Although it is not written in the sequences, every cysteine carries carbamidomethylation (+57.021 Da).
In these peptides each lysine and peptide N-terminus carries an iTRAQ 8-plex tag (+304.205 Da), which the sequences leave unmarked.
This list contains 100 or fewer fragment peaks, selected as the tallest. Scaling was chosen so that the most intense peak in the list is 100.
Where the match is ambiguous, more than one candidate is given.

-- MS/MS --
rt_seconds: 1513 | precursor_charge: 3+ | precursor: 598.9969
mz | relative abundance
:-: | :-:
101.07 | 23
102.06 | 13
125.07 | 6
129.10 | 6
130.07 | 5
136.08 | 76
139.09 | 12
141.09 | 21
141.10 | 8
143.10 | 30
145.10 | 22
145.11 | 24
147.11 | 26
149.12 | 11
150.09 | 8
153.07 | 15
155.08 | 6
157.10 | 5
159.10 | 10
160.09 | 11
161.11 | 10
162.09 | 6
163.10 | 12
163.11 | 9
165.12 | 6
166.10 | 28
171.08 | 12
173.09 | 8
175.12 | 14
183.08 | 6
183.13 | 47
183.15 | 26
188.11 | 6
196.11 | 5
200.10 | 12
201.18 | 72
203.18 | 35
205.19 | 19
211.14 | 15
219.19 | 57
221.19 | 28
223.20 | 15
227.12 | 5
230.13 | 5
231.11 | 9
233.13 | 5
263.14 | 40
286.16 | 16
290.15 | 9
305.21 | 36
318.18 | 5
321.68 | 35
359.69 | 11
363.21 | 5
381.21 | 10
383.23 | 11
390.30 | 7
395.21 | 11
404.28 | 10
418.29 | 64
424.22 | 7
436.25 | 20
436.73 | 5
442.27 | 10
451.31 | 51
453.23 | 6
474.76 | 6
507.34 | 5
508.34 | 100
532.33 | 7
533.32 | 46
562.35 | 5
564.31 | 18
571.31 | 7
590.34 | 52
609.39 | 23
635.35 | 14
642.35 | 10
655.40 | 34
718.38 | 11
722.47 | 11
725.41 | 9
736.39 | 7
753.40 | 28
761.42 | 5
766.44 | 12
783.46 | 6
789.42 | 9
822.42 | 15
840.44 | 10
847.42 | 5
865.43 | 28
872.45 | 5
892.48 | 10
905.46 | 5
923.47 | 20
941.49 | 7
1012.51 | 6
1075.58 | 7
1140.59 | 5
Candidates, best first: {"LN(deam)GYSTAQFGK": "99%"}
Elemental formula: C67[13C]14H127N19[15N]2O24
Error: -4.7 ppm
Intensity explained: 35%
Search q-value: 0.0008
Protein match: Arylsulfatase like (MAE_60180, B0JJY6)
Observed mass: 1793.969 Da
Fragment annotation: y1 = 451.31 | y2 = 508.34 | y3 = 655.40 | y4 = 783.46 | b1 = 418.29 | b2 = 533.32 | b3 = 590.34 | b4 = 753.40 | b5 = 840.44 | b6 = 941.49 | b7 = 1012.51 | b8 = 1140.59 | y4-NH3 = 766.44 | b5-H2O = 822.42 | b6-H2O = 923.47 | a1 = 390.30 | a3 = 562.35 | a4 = 725.41 | immonium Q = 101.07 | immonium Y = 136.08 | tag ion = 305.21

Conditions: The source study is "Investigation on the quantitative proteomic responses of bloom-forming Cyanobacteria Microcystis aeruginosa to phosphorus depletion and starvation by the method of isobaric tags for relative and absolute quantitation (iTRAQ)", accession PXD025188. The sample analysed here came from Microcystis aeruginosa. Experimental condition: strain: FACHB-905; material: cells; medium: BG-11 with varied phosphorus; time: 7 days; mixed conditions: phosphorus 5.4 mg/L (2 replicates), 0.054 mg/L (3 replicates), 0 mg/L (3 replicates); fraction: SCX fraction 6. Proteins were digested with trypsin. Tandem mass spectra were obtained on Q Exactive HF by means of HCD fragmentation.